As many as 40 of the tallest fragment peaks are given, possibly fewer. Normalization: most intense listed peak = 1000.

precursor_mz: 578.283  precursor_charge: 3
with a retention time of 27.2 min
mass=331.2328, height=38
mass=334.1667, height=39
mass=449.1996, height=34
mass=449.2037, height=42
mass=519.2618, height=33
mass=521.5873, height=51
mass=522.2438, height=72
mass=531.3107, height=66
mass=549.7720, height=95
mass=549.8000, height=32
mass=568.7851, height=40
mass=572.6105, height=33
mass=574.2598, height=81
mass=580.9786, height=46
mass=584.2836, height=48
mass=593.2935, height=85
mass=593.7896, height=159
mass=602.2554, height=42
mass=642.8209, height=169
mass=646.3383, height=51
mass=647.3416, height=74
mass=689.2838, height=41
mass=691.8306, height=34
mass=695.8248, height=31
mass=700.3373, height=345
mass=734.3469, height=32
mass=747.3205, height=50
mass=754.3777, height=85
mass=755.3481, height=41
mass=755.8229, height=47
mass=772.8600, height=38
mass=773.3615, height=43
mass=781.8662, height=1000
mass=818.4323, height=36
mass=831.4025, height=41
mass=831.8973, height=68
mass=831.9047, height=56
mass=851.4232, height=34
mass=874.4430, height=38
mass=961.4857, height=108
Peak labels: 331.2328 [y3], 531.3107 [y5], 646.3383 [y6], 874.4430 [y8], 961.4857 [y9], 549.7720 [y10^2+], 593.2935 [y11^2+], 642.8209 [y12^2+], 700.3373 [y13^2+], 781.8662 [y14^2+], 831.4025 [y15^2+], 449.2037 [b4], 584.2836 [y11-H2O^2+], 691.8306 [y13-NH3^2+], 772.8600 [y14-H2O^2+], 773.3615 [y14-NH3^2+], 572.6105 [p-NH3^3+], 831.8973 [y15^2+ M+1], 831.9047 [y15^2+ M+1]
Peptide call: AVYDVSHSDIDAEALK (0.99)
Elemental formula: C75H117N19O28; Share of listed intensity explained: 69%; Bond coverage: 11 of 15; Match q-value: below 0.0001

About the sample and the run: The sample was taken from Flavobacterium sp. F52. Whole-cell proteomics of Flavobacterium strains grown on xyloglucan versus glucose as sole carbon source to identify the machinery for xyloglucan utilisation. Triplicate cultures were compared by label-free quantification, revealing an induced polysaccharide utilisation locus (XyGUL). Recorded for this sample: material: whole cells; medium: minimal A medium with glucose. Digestion of the proteins employed trypsin. Mass spectrometer: Orbitrap Fusion.